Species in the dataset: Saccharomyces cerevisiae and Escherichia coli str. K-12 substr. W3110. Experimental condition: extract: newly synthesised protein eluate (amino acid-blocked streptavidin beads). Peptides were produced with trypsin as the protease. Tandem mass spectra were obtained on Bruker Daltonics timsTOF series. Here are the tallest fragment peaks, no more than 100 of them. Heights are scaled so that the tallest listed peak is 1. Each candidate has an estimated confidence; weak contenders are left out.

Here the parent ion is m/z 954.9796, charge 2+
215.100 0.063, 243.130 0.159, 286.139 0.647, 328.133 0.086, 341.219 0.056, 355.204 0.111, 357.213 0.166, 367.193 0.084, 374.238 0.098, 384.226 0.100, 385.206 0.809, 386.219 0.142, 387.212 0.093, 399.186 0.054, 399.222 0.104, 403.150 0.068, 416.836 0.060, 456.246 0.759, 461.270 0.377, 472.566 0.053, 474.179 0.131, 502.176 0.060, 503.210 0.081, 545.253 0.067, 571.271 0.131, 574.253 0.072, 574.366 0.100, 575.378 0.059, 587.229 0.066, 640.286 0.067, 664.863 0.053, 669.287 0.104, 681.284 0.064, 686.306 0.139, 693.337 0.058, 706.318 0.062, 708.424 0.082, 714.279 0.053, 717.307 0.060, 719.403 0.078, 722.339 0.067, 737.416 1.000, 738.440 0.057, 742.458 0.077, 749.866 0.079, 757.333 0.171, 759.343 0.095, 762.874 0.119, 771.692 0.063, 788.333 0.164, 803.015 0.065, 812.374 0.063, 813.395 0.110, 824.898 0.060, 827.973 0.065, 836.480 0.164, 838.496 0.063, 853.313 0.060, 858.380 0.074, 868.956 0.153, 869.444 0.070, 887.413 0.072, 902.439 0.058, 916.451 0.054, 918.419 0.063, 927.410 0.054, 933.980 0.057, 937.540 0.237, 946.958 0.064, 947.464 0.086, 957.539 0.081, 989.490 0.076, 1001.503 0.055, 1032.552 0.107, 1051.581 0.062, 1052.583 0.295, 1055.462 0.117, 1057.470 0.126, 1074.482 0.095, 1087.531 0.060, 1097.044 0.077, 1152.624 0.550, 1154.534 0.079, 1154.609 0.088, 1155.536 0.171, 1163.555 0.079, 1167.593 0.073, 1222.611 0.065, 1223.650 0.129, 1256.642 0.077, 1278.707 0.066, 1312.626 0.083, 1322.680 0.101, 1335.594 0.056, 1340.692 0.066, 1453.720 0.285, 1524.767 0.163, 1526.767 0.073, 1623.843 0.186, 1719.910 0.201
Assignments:
| m/z | ion |
|---|---|
| 286.14 | b2+ |
| 357.21 | a3+ |
| 367.19 | b3-H2O+ |
| 374.24 | y4+ |
| 385.21 | b3+ |
| 399.22 | int. LVAD |
| 456.25 | b4+ |
| 461.27 | y5+ |
| 571.27 | b5+ |
| 574.37 | y6+ |
| 686.31 | b6+ |
| 719.40 | y7-H2O+ |
| 737.42 | y7+ |
| 757.33 | b7+ |
| 762.87 | y15++ |
| 836.48 | y8+ |
| 858.38 | b8+ |
| 868.96 | y17++ |
| 937.54 | y9+ |
| 1051.58 | y10+ |
| 1055.46 | b10-H2O+ |
| 1152.62 | y11+ |
| 1154.53 | b11-H2O+ |
| 1155.54 | b11-NH3+ |
| 1223.65 | y12+ |
| 1335.59 | b12+ |
| 1453.72 | y14+ |
| 1524.77 | y15+ |
| 1623.84 | y16+ |
| 1719.91 | y17-NH3+ |
Candidate: [Carbamyl]-ELVADDATNTVYISGIGK
Estimated confidence: 90%
Other candidates: none
Mods: carbamylation on the N-terminus
Chemical formula: C82H133N21O31
Matched intensity: 57%
Bond coverage: 14 of 17
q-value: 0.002
Protein: Uncharacterized protein YncE (yncE, Q8X9X2)
Protein positions: 145-162
Taxon: Escherichia coli
Stretches of unproven order: G15-K18